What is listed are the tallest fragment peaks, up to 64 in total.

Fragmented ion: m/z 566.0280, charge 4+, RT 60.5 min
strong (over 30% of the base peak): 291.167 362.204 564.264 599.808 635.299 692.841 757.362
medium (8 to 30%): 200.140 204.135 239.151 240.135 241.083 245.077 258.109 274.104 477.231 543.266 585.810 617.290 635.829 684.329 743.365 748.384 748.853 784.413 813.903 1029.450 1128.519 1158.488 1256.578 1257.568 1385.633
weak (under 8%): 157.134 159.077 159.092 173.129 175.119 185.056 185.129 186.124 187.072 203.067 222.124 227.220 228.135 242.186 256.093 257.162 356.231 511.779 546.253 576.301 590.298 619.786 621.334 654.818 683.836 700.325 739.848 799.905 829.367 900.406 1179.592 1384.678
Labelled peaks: 204.135 y2, 291.167 y3, 362.204 y4, 477.231 y5, 564.264 y6, 635.299 y7, 748.384 y8, 257.162 b2, 356.231 b3, 543.266 b9²⁺, 599.808 b10²⁺, 1384.678 b12, 692.841 b12²⁺, 757.362 b13²⁺, 813.903 b14²⁺, 186.124 y2-H2O, 546.253 y6-H2O, 617.290 y7-H2O, 239.151 b2-H2O, 240.135 b2-NH3, 683.836 b12-H2O²⁺, 684.329 b12-NH3²⁺, 748.853 b13-NH3²⁺, 157.134 internal-LA-CO, 159.077 internal-AS, 185.056 internal-SN[+0.9840]-H2O, 185.129 internal-LA, 187.072 internal-AD, 200.140 internal-QV-CO, 203.067 internal-SN[+0.9840], 228.135 internal-QV, 245.077 internal-DE, 256.093 internal-ASN[+0.9840]-H2O, 274.104 internal-ASN[+0.9840]
Assignment: KQVEAERDELADELASN[+0.9840]ASGK (confidence 0.99)
PTMs: deamidation on N17; Molecular formula: C92H153N27O39; Monoisotopic mass: 2260.0819 Da; Precursor error: +0.4 ppm; Intensity explained: 73%; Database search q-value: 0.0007; Source protein: Myosin-11a isoform X1 (myh11a, A0A8M9QFE6); Position in protein: 1711-1731; Species: Danio rerio; Neutral mass: 2260.083 Da; Stretches of unproven order: K1-Q2, E4-E9, A11-D12, G20-K21

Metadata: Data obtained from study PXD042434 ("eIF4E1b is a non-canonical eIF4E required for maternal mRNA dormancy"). Material from Danio rerio was analysed. The digest was prepared with trypsin. Note that fragmentation was by HCD.